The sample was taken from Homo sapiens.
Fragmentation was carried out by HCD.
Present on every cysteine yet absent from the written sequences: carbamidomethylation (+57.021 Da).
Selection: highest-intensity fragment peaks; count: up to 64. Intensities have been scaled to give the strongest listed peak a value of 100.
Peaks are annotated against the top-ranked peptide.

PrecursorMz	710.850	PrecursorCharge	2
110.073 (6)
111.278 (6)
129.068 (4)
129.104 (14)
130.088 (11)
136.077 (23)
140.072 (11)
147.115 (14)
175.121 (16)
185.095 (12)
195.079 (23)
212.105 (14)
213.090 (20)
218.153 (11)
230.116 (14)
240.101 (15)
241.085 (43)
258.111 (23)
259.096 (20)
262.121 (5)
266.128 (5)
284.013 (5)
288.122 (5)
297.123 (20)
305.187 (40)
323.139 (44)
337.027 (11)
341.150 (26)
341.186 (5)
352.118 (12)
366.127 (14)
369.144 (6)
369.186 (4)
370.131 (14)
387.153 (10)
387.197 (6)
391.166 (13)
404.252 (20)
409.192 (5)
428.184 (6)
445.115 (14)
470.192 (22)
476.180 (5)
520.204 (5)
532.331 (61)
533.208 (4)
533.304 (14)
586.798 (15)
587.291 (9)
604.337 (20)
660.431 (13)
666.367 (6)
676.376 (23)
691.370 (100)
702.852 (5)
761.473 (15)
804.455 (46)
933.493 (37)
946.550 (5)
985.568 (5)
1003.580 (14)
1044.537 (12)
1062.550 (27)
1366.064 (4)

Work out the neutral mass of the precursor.
The expression (m/z − 1.00728) × 2 evaluates to 1419.685 Da.

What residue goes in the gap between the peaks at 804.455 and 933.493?
The difference is 129.038, which corresponds to glutamate (E), residue mass 129.043.

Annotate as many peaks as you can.
y1-H2O = 129.104; y1-NH3 = 130.088; y1 = 147.115; internal TQ-H2O = 212.105; b2-H2O = 213.090; y2 = 218.153; internal TQ = 230.116; internal QE-H2O = 240.101; internal EE-H2O = 241.085; internal QE = 258.111; internal EE = 259.096; internal SAE = 288.122; y3 = 305.187; b3-H2O = 341.150; internal QEE-H2O = 369.144; internal QEE = 387.153; y4 = 404.252; b4-H2O = 470.192; y5 = 533.304; y11-H2O 2+ = 586.798; y11-NH3 2+ = 587.291; y6 = 604.337; y7 = 691.370; y8 = 804.455; y9 = 933.493; y10-H2O = 1044.537; y10 = 1062.550

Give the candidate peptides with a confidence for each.
#1 ETQEEISAEVSAK | 95%